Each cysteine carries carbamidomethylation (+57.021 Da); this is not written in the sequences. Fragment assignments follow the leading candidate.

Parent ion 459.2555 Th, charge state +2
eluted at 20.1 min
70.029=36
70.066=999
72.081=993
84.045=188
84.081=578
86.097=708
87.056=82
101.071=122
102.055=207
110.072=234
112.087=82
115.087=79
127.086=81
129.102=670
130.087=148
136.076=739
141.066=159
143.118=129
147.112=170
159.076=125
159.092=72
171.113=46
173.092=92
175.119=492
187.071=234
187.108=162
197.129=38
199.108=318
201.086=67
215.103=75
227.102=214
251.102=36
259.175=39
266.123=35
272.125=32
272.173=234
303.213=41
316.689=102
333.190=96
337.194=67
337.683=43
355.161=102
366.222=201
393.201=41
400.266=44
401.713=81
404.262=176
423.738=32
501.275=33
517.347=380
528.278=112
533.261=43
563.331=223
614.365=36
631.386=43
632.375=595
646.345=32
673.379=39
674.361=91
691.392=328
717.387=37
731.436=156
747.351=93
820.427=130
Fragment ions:
| m/z | ion |
|---|---|
| 175.119 | y1 +R |
| 303.213 | y2 +K |
| 404.262 | y3 +T |
| 517.347 | y4 +L |
| 259.175 | y4++ |
| 632.375 | y5 +D |
| 316.689 | y5++ |
| 731.436 | y6 +V |
| 366.222 | y6++ |
| 423.738 | y7++ +D |
| 187.071 | b2 +AD |
| 614.365 | y5-H2O |
| 159.076 | a2 |
| 72.081 | imm(V) |
| 84.081 | imm(K-NH3) |
| 86.097 | imm(L/I) |
| 112.087 | imm(R-NH3) |
Proposed sequence: ADVDLTKR, very strong
Mods: none | Elemental formula: C38H68N12O14 | Intensity explained: 41% | From protein: Small ribosomal subunit protein uS13 (DPMN_152535, A0A9D4FJ26) | Residues: 48-55 | Organism: Dreissena polymorpha | Measured neutral mass: 916.496 Da | Order taken from the database: none

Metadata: The material is from Dreissena polymorpha. Digest: trypsin. Analysis was carried out on Q Exactive.